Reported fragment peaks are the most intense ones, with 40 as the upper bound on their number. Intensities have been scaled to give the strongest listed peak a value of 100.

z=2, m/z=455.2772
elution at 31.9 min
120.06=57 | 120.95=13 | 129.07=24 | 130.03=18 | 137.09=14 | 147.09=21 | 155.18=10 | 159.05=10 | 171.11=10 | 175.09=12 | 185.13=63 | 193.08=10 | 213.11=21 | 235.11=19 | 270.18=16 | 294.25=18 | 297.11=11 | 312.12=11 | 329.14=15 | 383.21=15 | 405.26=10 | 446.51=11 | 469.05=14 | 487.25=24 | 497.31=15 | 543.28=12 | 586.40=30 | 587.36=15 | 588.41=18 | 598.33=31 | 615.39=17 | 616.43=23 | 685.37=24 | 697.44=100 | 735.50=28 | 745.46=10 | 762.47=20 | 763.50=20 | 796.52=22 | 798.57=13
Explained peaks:
ion	m/z
y1	155.18
y2	270.18
y3	383.21
y4	497.31
y5	598.33
y6	697.44
y7	796.52
b2	213.11
b3	312.12
y1-18	137.09
b3-18	294.25
a2	185.13
prec-18(2+)	446.51
Peptide candidates:
  LVVTNLDK[Label:13C(6)15N(2)]	confident, 99%
Mods: a heavy SILAC label on K8
Mass error: -2.6 ppm
Matched intensity: 41%
Bonds covered: 7 of 7
Measured neutral mass: 908.540 Da
Order not shown by the fragments: none

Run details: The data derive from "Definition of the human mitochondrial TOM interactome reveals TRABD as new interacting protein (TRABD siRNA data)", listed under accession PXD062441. The specimen is from Homo sapiens. Sample conditions: strain: HEK293 Flp-In T-REx; material: whole cell lysate; medium: SILAC DMEM high glucose with 10% dialyzed FBS; time: 72 h after siRNA transfection; silac mix: TRABD siRNA versus non-targeting siRNA. enzyme=trypsin. Tandem mass spectra were obtained on Orbitrap Ascend by means of HCD fragmentation. Fragment tolerance: 0.5 m/z.